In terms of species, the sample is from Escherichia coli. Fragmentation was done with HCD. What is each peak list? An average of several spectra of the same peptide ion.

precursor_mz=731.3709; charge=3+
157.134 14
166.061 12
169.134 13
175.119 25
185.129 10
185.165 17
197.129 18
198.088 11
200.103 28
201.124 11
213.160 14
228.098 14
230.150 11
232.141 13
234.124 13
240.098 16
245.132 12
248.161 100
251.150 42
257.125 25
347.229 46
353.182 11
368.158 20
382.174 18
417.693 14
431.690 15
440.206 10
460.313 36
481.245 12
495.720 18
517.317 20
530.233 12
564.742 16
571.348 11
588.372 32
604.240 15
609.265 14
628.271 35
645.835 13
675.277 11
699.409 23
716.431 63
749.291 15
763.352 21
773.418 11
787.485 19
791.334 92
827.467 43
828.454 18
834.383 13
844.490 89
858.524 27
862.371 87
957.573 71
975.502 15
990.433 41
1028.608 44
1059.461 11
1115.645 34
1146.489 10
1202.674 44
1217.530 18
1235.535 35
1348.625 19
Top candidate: IHN[Deamidated]DFYAQSSALQQQLVTK (near certain)
Modified residues: deamidation on N3; Calculated mass: 2191.0909 Da; Explained intensity: 76%; Bonds covered: 14 of 18
Identified fragments: 157.13: int. AL-CO; 185.13: int. AL; 185.17: int. LV-CO; 200.10: int. AQ; 201.12: int. VT; 213.16: int. LV; 230.15: y2-H2O; 248.16: y2; 251.15: b2; 257.13: int. QQ; 347.23: y3; 382.17: int. FYA; 431.69: b7^2; 460.31: y4; 495.72: b8^2; 530.23: b9-H2O^2; 571.35: y5-NH3; 588.37: y5; 609.27: b11-H2O^2; 628.27: b5; 699.41: y6-NH3; 716.43: y6; 763.35: a6; 791.33: b6; 827.47: y7-NH3; 834.38: a7; 844.49: y7; 862.37: b7; 957.57: y8; 990.43: b8; 1028.61: y9; 1059.46: b9-H2O; 1115.65: y10; 1146.49: b10-H2O; 1202.67: y11; 1217.53: b11-H2O; 1235.54: b11; 1348.63: b12